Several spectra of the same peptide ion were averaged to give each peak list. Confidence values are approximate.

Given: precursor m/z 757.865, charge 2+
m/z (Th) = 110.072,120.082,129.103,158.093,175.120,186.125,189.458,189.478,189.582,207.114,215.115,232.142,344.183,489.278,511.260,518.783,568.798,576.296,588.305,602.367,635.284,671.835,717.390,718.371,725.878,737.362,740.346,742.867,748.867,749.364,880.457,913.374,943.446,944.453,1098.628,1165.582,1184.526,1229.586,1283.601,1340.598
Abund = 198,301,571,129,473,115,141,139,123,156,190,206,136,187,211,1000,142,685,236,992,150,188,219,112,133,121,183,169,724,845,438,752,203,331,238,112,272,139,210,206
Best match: FSEDRYDLSAVGR - 99%
Modifications: none; Molecular formula: C65H99N19O23; Backbone bonds with an ion: 9 of 12; Species: Escherichia coli
Matched peaks:
120.082 imm. F
158.093 y1-17
175.120 y1
207.114 a2
215.115 y2-17
232.142 y2
489.278 y5
518.783 y9^2
576.296 y10^2
602.367 y6
635.284 b5
717.390 y7
748.867 precursor-18^2
749.364 precursor-17^2
880.457 y8
913.374 b7
1184.526 b10
1283.601 b11
1340.598 b12

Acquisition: The analysed material came from Escherichia coli. MS/MS fragmentation: HCD.